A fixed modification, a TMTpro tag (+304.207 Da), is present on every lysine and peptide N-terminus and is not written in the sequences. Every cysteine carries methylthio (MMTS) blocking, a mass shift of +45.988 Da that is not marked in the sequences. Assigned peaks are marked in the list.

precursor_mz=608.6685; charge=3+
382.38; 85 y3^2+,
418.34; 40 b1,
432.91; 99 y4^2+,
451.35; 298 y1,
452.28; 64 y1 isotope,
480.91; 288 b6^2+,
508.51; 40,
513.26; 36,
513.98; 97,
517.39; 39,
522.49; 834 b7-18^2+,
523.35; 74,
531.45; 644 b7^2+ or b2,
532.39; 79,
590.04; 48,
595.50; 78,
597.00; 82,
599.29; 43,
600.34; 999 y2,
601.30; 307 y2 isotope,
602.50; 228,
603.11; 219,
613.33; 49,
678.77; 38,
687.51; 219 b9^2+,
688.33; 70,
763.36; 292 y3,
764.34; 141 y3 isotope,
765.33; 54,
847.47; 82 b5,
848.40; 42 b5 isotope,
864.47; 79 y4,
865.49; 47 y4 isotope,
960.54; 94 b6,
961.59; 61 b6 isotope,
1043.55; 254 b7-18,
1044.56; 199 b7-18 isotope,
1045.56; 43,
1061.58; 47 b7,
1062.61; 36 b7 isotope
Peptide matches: {"IISDNLTYCK": "99%"}
Formula: C68[13C]14H136N14[15N]4O23S2
Calculated monoisotopic mass: 1822.9818 Da
Mass error: +1.0 ppm
Matched intensity: 80%
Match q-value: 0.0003
Source protein: Nucleolar protein 58 (NOP58, Q9Y2X3)
Organism: Homo sapiens
Measured neutral mass: 1822.984 Da

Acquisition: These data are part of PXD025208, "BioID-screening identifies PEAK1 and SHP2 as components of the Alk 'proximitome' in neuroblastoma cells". Derived from Homo sapiens. Streptavidin pull-down of biotinylated proteins, on-bead LysC/trypsin digestion, TMTpro 16-plex labelling, high-pH reversed-phase fractionation into 5 fractions; nanoLC C18 on Orbitrap Fusion Lumos, SPS-MS3 reporter quantitation. Sample details: strain: neuroblastoma cell line expressing inducible ALK-BirA*; material: cells; extract: streptavidin pull-down of biotinylated proteins. The peptides come from proteins digested with trypsin. The peptide ions were fragmented by CID; the mass spectrometer was Orbitrap Fusion Lumos. Low-resolution MS/MS; allow 0.5 m/z on fragment masses.